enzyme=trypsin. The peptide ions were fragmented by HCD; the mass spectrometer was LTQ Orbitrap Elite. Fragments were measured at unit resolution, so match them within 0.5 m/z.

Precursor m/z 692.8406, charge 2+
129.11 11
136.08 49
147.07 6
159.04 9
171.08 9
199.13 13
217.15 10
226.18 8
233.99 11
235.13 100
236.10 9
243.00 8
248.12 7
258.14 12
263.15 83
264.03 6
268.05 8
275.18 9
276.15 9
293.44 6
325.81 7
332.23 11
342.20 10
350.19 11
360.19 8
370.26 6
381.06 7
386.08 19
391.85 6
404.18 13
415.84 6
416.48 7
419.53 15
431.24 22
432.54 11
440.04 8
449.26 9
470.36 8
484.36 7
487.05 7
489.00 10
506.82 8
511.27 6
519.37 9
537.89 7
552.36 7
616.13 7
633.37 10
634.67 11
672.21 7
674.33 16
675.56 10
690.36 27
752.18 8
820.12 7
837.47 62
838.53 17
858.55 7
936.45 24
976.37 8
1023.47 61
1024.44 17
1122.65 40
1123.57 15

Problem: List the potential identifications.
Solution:
- VYVSVFGNDEQK | 99%

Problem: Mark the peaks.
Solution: y1-18 (129.11), Imm-Y (136.08), y1 (147.07), a2 (235.13), y2-17 (258.14), b2 (263.15), y2 (275.18), y3 (404.18), b4-18 (431.24), b4 (449.26), y4 (519.37), y5 (633.37), y6 (690.36), y7 (837.47), y7 M+1 (838.53), y8 (936.45), y9 (1023.47), y9 M+1 (1024.44), y10 (1122.65), y10 M+1 (1123.57)

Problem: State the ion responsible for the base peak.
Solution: The annotation at m/z 235.13 is a2, which stands for the first 2 residues (VY), charge 1+, minus CO.

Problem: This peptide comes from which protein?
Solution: Ribosome-binding factor A (rbfA, B8I6E8, Ruminiclostridium cellulolyticum), residues 49 to 60.

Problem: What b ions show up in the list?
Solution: b2 and b4.